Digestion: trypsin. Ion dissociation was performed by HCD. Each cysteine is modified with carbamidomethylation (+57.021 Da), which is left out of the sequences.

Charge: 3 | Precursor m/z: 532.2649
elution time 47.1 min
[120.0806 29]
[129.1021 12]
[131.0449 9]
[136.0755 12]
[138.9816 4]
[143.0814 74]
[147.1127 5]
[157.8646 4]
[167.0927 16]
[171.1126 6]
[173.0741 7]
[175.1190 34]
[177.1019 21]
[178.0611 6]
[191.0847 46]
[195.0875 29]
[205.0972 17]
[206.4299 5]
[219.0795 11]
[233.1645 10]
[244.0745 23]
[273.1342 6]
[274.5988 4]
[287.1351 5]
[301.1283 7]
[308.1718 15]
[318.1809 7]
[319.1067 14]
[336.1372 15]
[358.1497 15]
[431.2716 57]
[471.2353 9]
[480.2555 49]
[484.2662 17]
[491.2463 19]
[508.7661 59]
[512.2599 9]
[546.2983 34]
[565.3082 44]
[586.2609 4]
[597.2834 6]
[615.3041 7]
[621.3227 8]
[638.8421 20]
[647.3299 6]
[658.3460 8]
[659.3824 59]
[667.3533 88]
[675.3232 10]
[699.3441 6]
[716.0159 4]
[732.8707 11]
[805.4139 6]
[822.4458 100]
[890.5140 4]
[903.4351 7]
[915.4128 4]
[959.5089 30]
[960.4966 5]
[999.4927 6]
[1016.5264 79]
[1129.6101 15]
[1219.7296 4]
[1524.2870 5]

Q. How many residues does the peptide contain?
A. 13 residues long.

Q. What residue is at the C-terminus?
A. R = arginine.

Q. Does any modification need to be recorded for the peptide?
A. The answer is yes: carbamylation on the N-terminus.

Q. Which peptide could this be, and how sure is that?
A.
1) (carb)-SMGFIGHYLDQKR [99%]

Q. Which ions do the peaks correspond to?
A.
m/z 120.0806: F immonium
m/z 131.0449: b1
m/z 136.0755: Y immonium
m/z 167.0927: GH-CO internal
m/z 171.1126: IG internal
m/z 175.1190: y1
m/z 177.1019: GF-CO internal
m/z 195.0875: GH internal
m/z 205.0972: GF internal
m/z 244.0745: b2-H2O
m/z 273.1342: HY-CO internal
m/z 301.1283: HY internal
m/z 308.1718: IGH internal
m/z 318.1809: GFI internal
m/z 319.1067: b3
m/z 336.1372: MGF internal
m/z 358.1497: GHY internal
m/z 431.2716: y3
m/z 471.2353: IGHY internal
m/z 480.2555: y7^2
m/z 508.7661: y8^2
m/z 546.2983: y4
m/z 565.3082: y9^2
m/z 638.8421: y10^2
m/z 658.3460: y11-H2O^2
m/z 659.3824: y5
m/z 667.3533: y11^2
m/z 732.8707: y12^2
m/z 805.4139: y6-NH3
m/z 822.4458: y6
m/z 959.5089: y7
m/z 999.4927: y8-NH3
m/z 1016.5264: y8
m/z 1129.6101: y9

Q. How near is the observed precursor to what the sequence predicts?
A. Error in ppm: +0.4 (calculated m/z 532.2647).

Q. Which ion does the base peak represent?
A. The identity of the m/z 822.4458 peak is y6: the last 6 residues (YLDQKR), charge 1+.

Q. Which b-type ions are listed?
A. b1 and b3.